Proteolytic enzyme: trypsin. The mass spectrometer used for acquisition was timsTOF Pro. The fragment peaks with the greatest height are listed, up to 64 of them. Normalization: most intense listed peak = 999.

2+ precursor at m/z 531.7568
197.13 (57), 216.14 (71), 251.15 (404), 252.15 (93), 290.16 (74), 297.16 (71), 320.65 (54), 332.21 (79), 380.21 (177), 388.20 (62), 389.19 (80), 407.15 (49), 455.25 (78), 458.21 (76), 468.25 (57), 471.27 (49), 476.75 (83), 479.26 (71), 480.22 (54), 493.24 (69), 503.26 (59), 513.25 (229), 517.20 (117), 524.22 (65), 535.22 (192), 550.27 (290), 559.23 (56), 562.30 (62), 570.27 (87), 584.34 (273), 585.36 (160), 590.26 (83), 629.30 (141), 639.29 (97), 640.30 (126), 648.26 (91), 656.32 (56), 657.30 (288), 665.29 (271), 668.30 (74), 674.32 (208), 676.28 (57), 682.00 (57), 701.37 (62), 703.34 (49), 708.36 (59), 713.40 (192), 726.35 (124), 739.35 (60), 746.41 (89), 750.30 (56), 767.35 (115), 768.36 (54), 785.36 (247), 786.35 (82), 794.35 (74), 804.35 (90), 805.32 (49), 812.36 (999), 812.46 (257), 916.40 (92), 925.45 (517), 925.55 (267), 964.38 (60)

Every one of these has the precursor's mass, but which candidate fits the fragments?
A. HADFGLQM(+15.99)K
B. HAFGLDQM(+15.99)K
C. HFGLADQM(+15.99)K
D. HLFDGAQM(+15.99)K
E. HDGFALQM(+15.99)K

It is D, HLFDGAQM(+15.99)K. Matched b and y ions stand at 2 for A, 2 for B, 3 for C, 9 for D and 2 for E.

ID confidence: high, 99%
Peak annotations: 251.15 [b2+], 380.21 [b3-H2O+], 493.24 [y4+], 513.25 [b4+], 550.27 [y5+], 570.27 [b5+], 648.26 [y6-NH3+], 665.29 [y6+], 794.35 [y7-H2O+], 812.36 [y7+], 916.40 [b8+], 925.45 [y8+]